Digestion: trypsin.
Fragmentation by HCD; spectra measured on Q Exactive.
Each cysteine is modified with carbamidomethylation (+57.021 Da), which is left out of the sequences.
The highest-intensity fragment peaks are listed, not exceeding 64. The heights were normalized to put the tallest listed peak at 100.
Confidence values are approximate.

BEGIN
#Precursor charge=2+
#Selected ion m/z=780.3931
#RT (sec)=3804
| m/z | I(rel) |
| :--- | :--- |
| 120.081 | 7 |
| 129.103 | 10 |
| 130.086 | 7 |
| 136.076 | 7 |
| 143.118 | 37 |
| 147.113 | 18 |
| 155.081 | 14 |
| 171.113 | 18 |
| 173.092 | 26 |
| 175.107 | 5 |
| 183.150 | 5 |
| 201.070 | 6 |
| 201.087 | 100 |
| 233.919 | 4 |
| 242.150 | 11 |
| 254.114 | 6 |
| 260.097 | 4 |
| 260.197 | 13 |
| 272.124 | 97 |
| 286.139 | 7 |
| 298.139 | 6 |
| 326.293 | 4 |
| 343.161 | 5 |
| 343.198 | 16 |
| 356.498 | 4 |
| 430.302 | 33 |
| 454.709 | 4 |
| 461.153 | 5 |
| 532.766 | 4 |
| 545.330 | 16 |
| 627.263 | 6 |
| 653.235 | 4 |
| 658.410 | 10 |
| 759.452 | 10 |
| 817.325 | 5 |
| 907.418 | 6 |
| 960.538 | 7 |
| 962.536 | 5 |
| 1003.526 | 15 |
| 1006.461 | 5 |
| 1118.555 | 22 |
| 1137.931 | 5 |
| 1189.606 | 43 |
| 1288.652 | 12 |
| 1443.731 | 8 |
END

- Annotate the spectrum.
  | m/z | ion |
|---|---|
| 129.103 | y1-H2O |
| 130.086 | y1-NH3 |
| 143.118 | internal AV-CO |
| 147.113 | y1 |
| 171.113 | internal AV |
| 173.092 | a2 |
| 201.087 | b2 |
| 242.150 | internal AVA |
| 254.114 | b3-H2O |
| 260.197 | y2 |
| 272.124 | b3 |
| 286.139 | internal VAD |
| 430.302 | y4 |
| 461.153 | internal DDET |
| 545.330 | y5 |
| 658.410 | y6 |
| 759.452 | y7 |
| 1003.526 | y9 |
| 1118.555 | y10 |
| 1189.606 | y11 |
| 1288.652 | y12 |

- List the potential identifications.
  {"AEAVADDETLDGLIK": "very high"}

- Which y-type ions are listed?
  y1, y2, y4, y5, y6, y7, y9, y10, y11 and y12.

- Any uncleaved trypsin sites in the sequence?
  It has none.